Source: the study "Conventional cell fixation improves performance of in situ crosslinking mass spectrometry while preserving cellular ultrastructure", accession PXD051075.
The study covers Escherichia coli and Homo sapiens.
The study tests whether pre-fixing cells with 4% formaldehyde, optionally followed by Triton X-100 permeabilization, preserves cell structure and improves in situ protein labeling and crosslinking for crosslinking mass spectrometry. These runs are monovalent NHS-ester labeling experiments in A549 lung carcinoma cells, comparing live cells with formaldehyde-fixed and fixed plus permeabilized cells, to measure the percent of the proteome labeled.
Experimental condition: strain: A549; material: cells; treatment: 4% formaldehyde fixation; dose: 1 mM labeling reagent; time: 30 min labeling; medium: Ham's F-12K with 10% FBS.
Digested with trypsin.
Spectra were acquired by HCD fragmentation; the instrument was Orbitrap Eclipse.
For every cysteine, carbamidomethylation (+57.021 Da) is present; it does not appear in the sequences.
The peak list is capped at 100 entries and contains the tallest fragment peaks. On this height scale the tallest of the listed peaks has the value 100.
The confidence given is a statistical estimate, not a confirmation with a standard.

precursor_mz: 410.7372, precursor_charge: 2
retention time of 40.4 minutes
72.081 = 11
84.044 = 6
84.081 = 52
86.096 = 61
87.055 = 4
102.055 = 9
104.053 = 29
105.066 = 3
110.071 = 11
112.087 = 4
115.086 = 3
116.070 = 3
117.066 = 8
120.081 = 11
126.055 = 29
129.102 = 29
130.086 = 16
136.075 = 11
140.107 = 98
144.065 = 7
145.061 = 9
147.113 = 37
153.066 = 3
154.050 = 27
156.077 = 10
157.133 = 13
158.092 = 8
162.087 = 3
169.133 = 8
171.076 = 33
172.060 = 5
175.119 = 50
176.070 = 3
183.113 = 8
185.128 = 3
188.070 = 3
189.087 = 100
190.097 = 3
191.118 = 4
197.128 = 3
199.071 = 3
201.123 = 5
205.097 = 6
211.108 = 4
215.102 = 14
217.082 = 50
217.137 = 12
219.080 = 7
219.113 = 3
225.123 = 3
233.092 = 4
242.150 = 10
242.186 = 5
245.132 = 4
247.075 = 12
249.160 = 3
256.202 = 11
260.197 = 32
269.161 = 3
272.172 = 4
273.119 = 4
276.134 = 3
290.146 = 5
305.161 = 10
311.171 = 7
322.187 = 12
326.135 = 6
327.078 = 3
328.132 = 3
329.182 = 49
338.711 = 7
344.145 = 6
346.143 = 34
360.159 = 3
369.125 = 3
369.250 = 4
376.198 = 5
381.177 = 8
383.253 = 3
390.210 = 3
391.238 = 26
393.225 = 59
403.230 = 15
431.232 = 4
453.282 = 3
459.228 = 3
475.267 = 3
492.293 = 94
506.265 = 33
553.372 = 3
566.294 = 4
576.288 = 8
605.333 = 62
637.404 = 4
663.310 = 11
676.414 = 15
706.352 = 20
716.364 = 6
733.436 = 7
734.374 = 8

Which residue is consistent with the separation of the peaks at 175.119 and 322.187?
For a gap of 147.068, the match is phenylalanine (F), with residue mass 147.068.

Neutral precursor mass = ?
That works out to 819.460 Da: (m/z − 1.00728) × 2.

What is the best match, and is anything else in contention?
SGK(+56.03)VAFR [fairly high, 90%]

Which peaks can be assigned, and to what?
72.081: immonium V; 112.087: immonium R-NH3; 117.066: a2; 120.081: immonium F; 145.061: b2; 158.092: y1-NH3; 175.119: y1; 305.161: y2-NH3; 311.171: b3-H2O; 322.187: y2; 329.182: b3; 338.711: y5^2+; 376.198: y3-NH3; 393.225: y3; 475.267: y4-NH3; 492.293: y4; 676.414: y5; 733.436: y6